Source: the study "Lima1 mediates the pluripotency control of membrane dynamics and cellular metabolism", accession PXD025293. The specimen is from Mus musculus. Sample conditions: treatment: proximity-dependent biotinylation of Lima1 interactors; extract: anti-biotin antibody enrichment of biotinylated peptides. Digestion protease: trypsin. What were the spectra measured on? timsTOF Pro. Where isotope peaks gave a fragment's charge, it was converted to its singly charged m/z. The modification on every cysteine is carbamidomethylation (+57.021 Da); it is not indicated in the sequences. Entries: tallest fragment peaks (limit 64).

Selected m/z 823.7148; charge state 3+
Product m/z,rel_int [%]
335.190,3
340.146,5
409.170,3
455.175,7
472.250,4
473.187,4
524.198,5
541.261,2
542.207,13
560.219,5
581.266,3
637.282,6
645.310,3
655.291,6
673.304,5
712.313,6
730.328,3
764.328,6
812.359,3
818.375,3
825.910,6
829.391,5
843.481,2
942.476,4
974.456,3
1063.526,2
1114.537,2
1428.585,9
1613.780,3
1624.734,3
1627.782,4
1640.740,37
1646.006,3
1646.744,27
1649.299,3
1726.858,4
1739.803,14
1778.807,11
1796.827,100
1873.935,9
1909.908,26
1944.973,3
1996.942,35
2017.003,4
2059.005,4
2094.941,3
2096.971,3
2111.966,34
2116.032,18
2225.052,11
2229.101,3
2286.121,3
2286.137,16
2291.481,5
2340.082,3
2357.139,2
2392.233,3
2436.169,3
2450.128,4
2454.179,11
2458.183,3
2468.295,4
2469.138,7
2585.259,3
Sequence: EDLDSLGVLVCYMHNHNHSTK
Probability correct: 0.99
Elemental formula: C104H161N31O35S2
Cleavages seen: 13 of 20
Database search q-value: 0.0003
Source protein: Acyl-coenzyme A thioesterase 9, mitochondrial (Acot9, Q9R0X4)
Protein positions: 117-137
Protein's organism: Mus musculus
Precursor neutral mass: 2468.123 Da
Termini: one end was not made by the enzyme
Residues the ladder does not order: C11-M13, H14-N17, S19-K21
Matched peaks: 335.190 = y3 | 472.250 = y4 | 974.456 = y8 | 1428.585 = y11 | 764.328 = y12²⁺ | 1640.740 = y13 | 1739.803 = y14 | 1796.827 = y15 | 1909.908 = y16 | 1996.942 = y17 | 2111.966 = y18 | 2225.052 = y19 | 2340.082 = y20 | 473.187 = b4 | 560.219 = b5 | 673.304 = b6 | 730.328 = b7 | 829.391 = b8 | 942.476 = b9 | 812.359 = y13-NH3²⁺ | 1778.807 = y15-H2O | 2094.941 = y18-NH3 | 340.146 = b3-H2O | 455.175 = b4-H2O | 542.207 = b5-H2O | 655.291 = b6-H2O | 712.313 = b7-H2O | 645.310 = a6